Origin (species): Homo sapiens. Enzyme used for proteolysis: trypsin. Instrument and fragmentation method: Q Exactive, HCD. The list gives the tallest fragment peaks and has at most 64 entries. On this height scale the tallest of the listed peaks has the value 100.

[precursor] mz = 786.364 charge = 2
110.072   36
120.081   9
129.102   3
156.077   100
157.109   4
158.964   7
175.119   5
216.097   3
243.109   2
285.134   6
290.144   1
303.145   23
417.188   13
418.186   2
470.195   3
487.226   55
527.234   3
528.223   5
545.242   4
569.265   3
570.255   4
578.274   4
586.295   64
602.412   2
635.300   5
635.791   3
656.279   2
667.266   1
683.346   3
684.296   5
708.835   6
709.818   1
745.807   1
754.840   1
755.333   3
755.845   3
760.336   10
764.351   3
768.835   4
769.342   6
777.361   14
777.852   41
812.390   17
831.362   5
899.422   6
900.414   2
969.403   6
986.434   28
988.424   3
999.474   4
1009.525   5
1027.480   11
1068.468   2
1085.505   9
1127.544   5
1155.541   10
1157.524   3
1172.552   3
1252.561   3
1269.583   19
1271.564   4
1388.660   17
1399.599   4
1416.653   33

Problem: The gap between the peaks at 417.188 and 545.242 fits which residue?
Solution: Spacing 128.054 -> glutamine (Q), residue mass 128.059.

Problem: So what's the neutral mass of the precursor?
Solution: It comes to 1570.713 Da, via (m/z − 1.00728) × 2.

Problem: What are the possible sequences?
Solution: RNTDVPESQQNFH [99%]

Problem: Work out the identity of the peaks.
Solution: immonium H at 110.072; immonium F at 120.081; y1 at 156.077; int. NT at 216.097; int. QN at 243.109; y2-H2O at 285.134; y2 at 303.145; y3 at 417.188; b4-NH3 at 470.195; b4 at 487.226; y4-H2O at 527.234; y4-NH3 at 528.223; y4 at 545.242; b5-NH3 at 569.265; int. PESQQ at 570.255; b10 2+ at 578.274; b5 at 586.295; b11 2+ at 635.300; y5-NH3 at 656.279; b6 at 683.346; int. PESQQN at 684.296; b12 2+ at 708.835; y6 at 760.336; precursor-H2O 2+ at 777.361; precursor-NH3 2+ at 777.852; b7 at 812.390; b8 at 899.422; y8-NH3 at 969.403; y8 at 986.434; b9 at 1027.480; y9-NH3 at 1068.468; y9 at 1085.505; a10 at 1127.544; b10 at 1155.541; b11-NH3 at 1252.561; b11 at 1269.583; a12 at 1388.660; b12 at 1416.653

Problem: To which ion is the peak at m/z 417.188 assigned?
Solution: m/z 417.188 is labelled y3, which refers to the last 3 residues (NFH), charge 1+.

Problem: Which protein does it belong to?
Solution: PHD finger protein 3 (PHF3, Q92576), residues 530 to 542.

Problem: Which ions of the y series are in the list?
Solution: y1, y2, y3, y4, y6, y8 and y9.